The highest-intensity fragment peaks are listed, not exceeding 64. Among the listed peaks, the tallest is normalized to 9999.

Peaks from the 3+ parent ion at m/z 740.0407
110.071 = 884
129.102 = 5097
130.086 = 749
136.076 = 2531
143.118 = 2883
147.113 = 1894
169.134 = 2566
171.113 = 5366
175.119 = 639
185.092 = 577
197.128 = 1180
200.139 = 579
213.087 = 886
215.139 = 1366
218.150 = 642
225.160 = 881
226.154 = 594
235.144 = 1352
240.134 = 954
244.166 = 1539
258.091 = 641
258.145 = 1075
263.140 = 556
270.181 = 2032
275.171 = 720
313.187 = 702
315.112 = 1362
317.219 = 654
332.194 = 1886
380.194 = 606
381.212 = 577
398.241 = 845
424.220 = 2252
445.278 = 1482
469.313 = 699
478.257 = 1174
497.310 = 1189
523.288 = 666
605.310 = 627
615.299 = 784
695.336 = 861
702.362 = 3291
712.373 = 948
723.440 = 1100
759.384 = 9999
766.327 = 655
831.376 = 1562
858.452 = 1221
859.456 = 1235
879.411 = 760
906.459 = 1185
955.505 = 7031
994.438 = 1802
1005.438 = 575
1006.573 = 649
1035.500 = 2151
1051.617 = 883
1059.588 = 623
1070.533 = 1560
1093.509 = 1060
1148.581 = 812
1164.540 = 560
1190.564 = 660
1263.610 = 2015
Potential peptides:
- VAVYSEKEEIDPVGPC[+57.0215]IGQK (99%)
Mods: carbamidomethylation on C16
Elemental formula: C97H156N24O33S
Error: +0.7 ppm
Intensity explained: 70%
Bond coverage: 14 of 19
Observed mass: 2217.100 Da
Residues the ladder does not order: V1-A2, Y4-E8
Ion assignments:
  147.113 y1
  275.171 y2
  332.194 y3
  445.278 y4
  605.310 y5
  702.362 y6
  759.384 y7
  380.194 y7++
  858.452 y8
  955.505 y9
  478.257 y9++
  1070.533 y10
  171.113 b2
  270.181 b3
  906.459 b8
  1035.500 b9
  1148.581 b10
  1263.610 b11
  129.102 y1-H2O
  130.086 y1-NH3
  258.145 y2-NH3
  143.118 a2
  169.134 PV-CO internal
  185.092 DP-CO internal
  197.128 PV internal
  213.087 DP internal
  235.144 VY-CO internal
  258.091 PC[+57.0215] internal
  263.140 VY internal
  315.112 GPC[+57.0215] internal
  136.076 imm. Y
  859.456 y8 13C

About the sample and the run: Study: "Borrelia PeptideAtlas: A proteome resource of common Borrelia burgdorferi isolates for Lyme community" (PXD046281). The sample analysed here came from Borreliella burgdorferi. Sample conditions: run type: fraction series; strain: B31-5A4; extract: total proteome, high pH reversed-phase fractionation; fraction: fraction 13.